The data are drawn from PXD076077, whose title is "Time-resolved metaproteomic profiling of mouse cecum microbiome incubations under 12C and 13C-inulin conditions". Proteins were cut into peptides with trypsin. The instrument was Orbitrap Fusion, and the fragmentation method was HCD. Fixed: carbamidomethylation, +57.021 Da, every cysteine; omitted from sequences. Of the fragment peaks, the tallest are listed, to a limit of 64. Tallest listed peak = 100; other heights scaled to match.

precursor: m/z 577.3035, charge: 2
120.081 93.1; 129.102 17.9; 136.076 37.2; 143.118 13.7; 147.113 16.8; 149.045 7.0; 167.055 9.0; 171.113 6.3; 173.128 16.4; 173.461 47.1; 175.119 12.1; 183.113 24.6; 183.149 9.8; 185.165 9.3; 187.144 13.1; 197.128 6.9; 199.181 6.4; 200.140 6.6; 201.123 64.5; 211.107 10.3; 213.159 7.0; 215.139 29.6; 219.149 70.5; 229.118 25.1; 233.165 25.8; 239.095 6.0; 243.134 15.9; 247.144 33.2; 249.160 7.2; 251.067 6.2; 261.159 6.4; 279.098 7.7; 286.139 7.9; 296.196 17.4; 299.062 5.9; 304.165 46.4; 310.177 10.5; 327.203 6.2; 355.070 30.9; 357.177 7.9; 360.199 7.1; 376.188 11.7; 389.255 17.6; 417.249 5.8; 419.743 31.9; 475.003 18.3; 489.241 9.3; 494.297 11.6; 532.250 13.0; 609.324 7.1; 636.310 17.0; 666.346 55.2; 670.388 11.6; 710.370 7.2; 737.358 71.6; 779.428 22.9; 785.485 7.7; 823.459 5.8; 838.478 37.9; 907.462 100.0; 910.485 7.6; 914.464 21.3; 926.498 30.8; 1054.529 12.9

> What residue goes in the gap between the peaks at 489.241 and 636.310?
The peaks are 147.069 apart, matching phenylalanine (F) with residue mass 147.068.

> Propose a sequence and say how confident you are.
VFGITFEQGR (99%)

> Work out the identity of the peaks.
907.46 y8, 120.08 immonium F, 737.36 y6, 219.15 a2, 304.17 b3, 247.14 b2, 389.26 a4, 636.31 y5, 1054.53 y9, 175.12 y1, 489.24 y4, 360.20 y3, 417.25 b4